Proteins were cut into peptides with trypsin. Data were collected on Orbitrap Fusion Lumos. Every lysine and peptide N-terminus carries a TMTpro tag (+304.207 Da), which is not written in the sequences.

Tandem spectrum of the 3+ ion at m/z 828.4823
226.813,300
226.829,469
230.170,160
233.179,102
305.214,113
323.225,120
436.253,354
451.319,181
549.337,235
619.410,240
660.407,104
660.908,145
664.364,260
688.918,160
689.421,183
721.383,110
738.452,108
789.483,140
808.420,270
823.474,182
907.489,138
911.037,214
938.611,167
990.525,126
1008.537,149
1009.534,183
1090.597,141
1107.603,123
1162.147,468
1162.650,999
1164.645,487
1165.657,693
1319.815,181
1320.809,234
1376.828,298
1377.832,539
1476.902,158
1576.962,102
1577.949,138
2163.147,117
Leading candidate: MIDGSVTVGPNAVLAFKR - confident
Mods: only the fixed ones; Calculated monoisotopic mass: 2482.4227 Da; Mass error: +1.0 ppm; Backbone bonds with an ion: 10 of 17; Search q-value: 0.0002; Residues whose order the peaks leave open: P10-V13, L14-R18
Assignments: intact tag (305.214), b1 (436.253), b2 (549.337), y9^2+ (660.407), y9^2+ M+1 (660.908), b3 (664.364), y10^2+ (688.918), y10^2+ M+1 (689.421), b4 (721.383), y11^2+ (738.452), b5 (808.420), b6 (907.489), y5 (938.611), b7-18 (990.525), b7 (1008.537), b7 M+1 (1009.534), b8 (1107.603), y9 (1319.815), y9 M+1 (1320.809), y10 (1376.828), y12 (1576.962)